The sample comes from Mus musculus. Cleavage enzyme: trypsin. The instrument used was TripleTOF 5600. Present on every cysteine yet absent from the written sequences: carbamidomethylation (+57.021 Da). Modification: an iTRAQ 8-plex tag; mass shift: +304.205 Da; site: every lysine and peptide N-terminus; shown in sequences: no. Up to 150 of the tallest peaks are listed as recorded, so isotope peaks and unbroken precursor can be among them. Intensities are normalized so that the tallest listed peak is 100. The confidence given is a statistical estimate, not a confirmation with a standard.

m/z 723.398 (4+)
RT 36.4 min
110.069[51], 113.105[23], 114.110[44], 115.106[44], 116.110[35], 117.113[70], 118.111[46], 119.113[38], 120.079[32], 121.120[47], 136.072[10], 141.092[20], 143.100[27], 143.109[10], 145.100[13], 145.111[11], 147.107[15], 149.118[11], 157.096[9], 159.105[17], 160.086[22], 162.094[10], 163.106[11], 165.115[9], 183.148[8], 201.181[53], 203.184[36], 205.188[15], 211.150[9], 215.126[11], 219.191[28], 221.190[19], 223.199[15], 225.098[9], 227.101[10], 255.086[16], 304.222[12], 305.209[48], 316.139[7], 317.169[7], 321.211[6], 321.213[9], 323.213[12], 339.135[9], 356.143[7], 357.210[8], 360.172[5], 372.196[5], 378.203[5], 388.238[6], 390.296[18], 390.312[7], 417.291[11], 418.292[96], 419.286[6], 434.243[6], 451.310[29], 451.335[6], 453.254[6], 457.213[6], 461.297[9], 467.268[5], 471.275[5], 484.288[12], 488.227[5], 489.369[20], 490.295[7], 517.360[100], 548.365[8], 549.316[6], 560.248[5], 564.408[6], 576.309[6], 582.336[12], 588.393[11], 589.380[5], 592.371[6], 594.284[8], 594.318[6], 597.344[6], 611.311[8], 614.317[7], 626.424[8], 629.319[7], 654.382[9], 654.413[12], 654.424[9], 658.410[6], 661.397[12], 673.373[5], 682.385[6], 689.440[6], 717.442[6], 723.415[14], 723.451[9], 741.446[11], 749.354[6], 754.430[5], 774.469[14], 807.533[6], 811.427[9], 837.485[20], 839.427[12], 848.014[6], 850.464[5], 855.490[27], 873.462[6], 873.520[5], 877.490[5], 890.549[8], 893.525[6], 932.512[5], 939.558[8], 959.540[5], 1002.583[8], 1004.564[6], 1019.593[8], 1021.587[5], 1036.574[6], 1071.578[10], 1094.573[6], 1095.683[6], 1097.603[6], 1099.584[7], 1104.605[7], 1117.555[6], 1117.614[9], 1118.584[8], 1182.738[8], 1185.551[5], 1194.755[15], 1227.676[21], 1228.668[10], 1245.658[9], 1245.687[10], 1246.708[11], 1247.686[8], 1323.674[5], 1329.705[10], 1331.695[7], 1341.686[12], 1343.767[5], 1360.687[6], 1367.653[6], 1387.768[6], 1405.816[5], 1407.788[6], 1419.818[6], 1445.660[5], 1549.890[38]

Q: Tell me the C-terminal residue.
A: Lysine [K].

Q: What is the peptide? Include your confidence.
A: LVHSNLEEDPEEVRVEFIK (prob. 0.99)

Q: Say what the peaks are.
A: 110.069 -> imm H | 113.105 -> reporter | 114.110 -> reporter | 115.106 -> reporter | 116.110 -> reporter | 117.113 -> reporter | 118.111 -> reporter | 119.113 -> reporter | 121.120 -> reporter | 305.209 -> cleaved tag | 356.143 -> int PEE | 390.296 -> a1 | 418.292 -> b1 | 451.310 -> y1 | 461.297 -> y5-H2O++ | 489.369 -> a2 | 517.360 -> b2 | 549.316 -> b7++ | 564.408 -> y2 | 611.311 -> int PEEVR | 626.424 -> a3 | 654.424 -> b3 | 741.446 -> b4 | 837.485 -> b5-H2O | 855.490 -> b5 | 939.558 -> y5 | 1095.683 -> y6 | 1097.603 -> b7 | 1194.755 -> y7 | 1323.674 -> b9-H2O | 1341.686 -> b9 | 1549.890 -> y10